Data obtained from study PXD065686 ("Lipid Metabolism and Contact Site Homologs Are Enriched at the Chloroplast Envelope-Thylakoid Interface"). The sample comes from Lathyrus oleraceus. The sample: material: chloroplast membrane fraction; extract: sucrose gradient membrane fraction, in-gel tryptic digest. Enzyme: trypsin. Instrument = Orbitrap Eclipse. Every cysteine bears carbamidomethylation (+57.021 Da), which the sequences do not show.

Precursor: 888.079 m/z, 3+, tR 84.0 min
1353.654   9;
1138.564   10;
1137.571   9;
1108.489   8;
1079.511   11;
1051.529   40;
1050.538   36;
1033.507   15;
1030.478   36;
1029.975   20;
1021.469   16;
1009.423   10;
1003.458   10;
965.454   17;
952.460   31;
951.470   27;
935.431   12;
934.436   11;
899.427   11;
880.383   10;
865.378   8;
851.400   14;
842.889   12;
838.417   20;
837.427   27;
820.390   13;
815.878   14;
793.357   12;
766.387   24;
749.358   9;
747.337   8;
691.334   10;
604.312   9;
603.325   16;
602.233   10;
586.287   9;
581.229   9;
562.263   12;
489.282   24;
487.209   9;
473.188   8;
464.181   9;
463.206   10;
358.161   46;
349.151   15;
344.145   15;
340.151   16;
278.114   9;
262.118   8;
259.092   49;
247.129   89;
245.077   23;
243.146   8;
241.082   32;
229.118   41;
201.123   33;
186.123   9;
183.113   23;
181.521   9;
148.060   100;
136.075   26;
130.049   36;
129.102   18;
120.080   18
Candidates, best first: {"FNKVNYANVSTN[+0.9840]NYALDEVEEVE": 0.80, "FNKVNYANVSTNN[+0.9840]YALDEVEEVE": 0.10, "FNKVNYAN[+0.9840]VSTNNYALDEVEEVE": 0.05}
Labelled peaks, taking the likeliest candidate:
148.060,y(1)
247.129,y(2)
259.092,internal EE
358.161,y(3)-H2O
229.118,y(2)-H2O
130.049,y(1)-H2O
1050.538,b(9)
1030.478,b(18) 2+ isotope
241.082,internal EE-H2O
837.427,b(7)
951.470,b(8)
136.075,immonium Y
766.387,b(6)
489.282,b(4)
245.077,internal DE
1029.975,b(18) 2+
120.080,immonium F
965.454,b(17) 2+
1021.469,b(18)-NH3 2+
603.325,b(5)
349.151,internal NYA
1033.507,b(9)-NH3
344.145,internal DEV
851.400,b(15) 2+
815.878,b(14) 2+
842.889,b(15)-NH3 2+
1079.511,b(19) 2+
934.436,b(8)-NH3
899.427,b(16)-NH3 2+
1138.564,b(10) isotope
278.114,internal NY
487.209,y(4)-H2O
464.181,internal N[+0.9840]NYA
1353.654,b(12)
1137.571,b(10)
749.358,b(6)-NH3
473.188,internal DEVE
262.118,b(2)
243.146,internal NK